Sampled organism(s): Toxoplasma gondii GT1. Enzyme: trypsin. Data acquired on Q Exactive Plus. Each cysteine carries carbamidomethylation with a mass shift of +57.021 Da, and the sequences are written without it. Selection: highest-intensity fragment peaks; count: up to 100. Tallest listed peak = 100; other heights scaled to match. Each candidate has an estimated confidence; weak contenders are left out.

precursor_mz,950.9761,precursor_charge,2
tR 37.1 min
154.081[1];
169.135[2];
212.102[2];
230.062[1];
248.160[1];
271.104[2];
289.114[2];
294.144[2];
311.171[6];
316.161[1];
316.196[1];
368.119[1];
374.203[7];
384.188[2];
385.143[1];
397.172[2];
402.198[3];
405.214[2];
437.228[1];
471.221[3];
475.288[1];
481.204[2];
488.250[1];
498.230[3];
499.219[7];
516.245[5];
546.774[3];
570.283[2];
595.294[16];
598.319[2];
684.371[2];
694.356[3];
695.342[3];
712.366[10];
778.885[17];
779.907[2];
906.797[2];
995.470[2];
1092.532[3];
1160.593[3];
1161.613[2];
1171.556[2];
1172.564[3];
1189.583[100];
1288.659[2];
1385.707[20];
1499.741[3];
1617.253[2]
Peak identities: y11 (1189.583); y13 (1385.707); y11++ (595.294); b8 (712.366); b6-NH3 (499.219); a5 (374.203); NPV internal (311.171); b6 (516.245); b6-H2O (498.230); b8-NH3 (695.342); y14 (1499.741); b8-H2O (694.356); b5 (402.198); y10++ (546.774); y10 (1092.532); y11-NH3 (1172.564); y12 (1288.659); b4 (289.114); y9 (995.470); NP internal (212.102); a8 (684.371); b4-H2O (271.104); b5-H2O (384.188); y3 (405.214); y11-H2O (1171.556); a6 (488.250)
Best hit: SGSGINPVPPPTSASFTER (fairly high, 90%)
Formula: C82H129N23O29 | Monoisotopic mass: 1899.9327 Da | Precursor mass error: +2.6 ppm | Share of listed intensity explained: 80% | Cleavages seen: 8 of 18 | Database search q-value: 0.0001 | Stretches of unproven order: S1-G4, P11-F16, T17-R19